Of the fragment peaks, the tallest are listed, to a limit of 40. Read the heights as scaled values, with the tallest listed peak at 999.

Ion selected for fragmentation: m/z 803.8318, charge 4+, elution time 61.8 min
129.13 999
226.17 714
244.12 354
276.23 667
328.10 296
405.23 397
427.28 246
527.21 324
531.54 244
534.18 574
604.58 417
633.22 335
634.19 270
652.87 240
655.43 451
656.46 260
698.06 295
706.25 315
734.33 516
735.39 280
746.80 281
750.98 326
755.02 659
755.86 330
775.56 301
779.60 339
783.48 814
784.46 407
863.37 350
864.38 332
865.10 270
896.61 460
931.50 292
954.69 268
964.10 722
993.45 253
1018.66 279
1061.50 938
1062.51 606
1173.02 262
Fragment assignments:
y2 +TR: 276.23
y3 +E: 405.23
y4 +E: 534.18
y5 +V: 633.22
y6 +T: 734.33
y7 +E: 863.37
b2 +KP: 226.17
b7: 655.43
b7++: 328.10
b8 +K: 783.48
y9-H3PO4++ or b10-H2O++: 531.54
b17+++ or b11++: 604.58
y11-H3PO4++ or b19-H3PO4+++: 652.87
b14-NH3++ or b14-H2O++: 746.80
y19+++ or b14++: 755.02
b18-H2O++ or b18-NH3++: 954.69
y18-H3PO4++ or b19-H2O++: 1018.66
y9-H3PO4 or b10-H2O: 1061.50
prec-H3PO4++++: 779.60
y6 13C: 735.39
b8 13C: 784.46
Peptide: KPSIGGDKS[Phospho]EEDGEGEDDKS[Phospho]EETVEETR [medium, 65%] / KPS[Phospho]IGGDKSEEDGEGEDDKS[Phospho]EETVEETR [very low, 25%]
Same sequence; the site is what is uncertain.
Protein's organism: Saccharomyces cerevisiae

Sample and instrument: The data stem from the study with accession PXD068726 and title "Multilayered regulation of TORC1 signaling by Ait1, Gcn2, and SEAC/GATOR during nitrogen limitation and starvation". Sampled organism(s): Saccharomyces cerevisiae. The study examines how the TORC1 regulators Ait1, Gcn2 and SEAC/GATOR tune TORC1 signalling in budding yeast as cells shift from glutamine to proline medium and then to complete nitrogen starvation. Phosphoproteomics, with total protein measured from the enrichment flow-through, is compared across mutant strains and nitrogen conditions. The proteins underwent trypsin digestion. Note that the instrument was Orbitrap Fusion Lumos. Fragment masses are of low resolution, good to about 0.5 m/z.